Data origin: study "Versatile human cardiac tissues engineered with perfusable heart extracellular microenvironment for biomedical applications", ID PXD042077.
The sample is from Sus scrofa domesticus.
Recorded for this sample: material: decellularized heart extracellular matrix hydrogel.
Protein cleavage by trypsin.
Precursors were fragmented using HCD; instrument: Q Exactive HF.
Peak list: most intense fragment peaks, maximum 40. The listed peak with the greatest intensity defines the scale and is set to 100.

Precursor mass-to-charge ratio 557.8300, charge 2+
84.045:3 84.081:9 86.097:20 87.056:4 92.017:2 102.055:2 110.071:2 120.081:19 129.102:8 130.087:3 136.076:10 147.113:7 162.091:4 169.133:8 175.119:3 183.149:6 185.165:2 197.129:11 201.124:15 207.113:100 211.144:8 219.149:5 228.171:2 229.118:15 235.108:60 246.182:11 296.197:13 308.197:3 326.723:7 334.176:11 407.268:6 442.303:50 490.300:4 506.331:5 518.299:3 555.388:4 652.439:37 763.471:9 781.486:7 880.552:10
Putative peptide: SFVEPLPVVK (confidence 0.99)
PTMs: none; Mass error: +1.8 ppm; Intensity explained: 92%; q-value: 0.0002
Peaks accounted for: 84.05 Imm-E-H2O | 84.08 Imm-K-NH3 | 86.10 Imm-L/I | 102.06 Imm-E | 120.08 Imm-F | 129.10 y1-H2O | 130.09 y1-NH3 | 147.11 y1 | 169.13 int(PV-CO) | 183.15 int(PL-CO) | 197.13 int(PV) | 201.12 int(VE-CO) | 207.11 a2 | 211.14 int(PL) | 228.17 y2-H2O | 229.12 int(VE) | 235.11 b2 | 246.18 y2 | 296.20 int(PVV) | 308.20 int(PLP) | 326.72 y6(2+) | 334.18 b3 | 407.27 int(PLPV) | 442.30 y4 | 506.33 int(PLPVV) | 555.39 y5 | 652.44 y6 | 763.47 y7-H2O | 781.49 y7 | 880.55 y8